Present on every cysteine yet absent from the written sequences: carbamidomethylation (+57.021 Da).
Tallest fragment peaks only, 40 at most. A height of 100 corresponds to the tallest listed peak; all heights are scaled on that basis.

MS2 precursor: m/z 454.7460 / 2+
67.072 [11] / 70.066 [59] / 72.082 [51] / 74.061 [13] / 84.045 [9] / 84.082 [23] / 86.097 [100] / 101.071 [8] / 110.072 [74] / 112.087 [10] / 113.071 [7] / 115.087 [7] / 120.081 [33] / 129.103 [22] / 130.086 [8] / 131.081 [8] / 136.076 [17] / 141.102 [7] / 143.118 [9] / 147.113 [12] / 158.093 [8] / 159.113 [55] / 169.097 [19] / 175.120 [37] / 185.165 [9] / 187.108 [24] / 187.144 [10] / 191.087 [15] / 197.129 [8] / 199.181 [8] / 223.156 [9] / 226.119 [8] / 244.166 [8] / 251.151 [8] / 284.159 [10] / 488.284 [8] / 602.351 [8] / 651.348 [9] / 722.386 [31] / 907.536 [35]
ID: SVAYELAR
Match confidence: near certain
Also possible: n/a
Modifications: none; Chemical formula: C40H65N11O13; Calculated monoisotopic mass: 907.4763 Da; Matched intensity: 46%; Stretches of unproven order: S1-V2, E5-A7
Labelled peaks: 86.097 (imm(L/I)), 159.113 (a2), 72.082 (imm(V)), 175.120 (y1), 722.386 (y6), 187.108 (b2), 169.097 (b2-H2O), 136.076 (imm(Y)), 112.087 (imm(R-NH3)), 84.045 (imm(E-H2O)), 651.348 (y5), 158.093 (y1-NH3), 488.284 (y4)

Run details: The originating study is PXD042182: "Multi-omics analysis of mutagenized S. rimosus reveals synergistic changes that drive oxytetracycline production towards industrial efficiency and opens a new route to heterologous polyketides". The sample was taken from Streptomyces rimosus subsp. rimosus. Conditions of this sample: material: cells. Protein cleavage by trypsin. Instrument: Q Exactive HF. Fragments with a clear isotope pattern were recalculated as singly charged ions.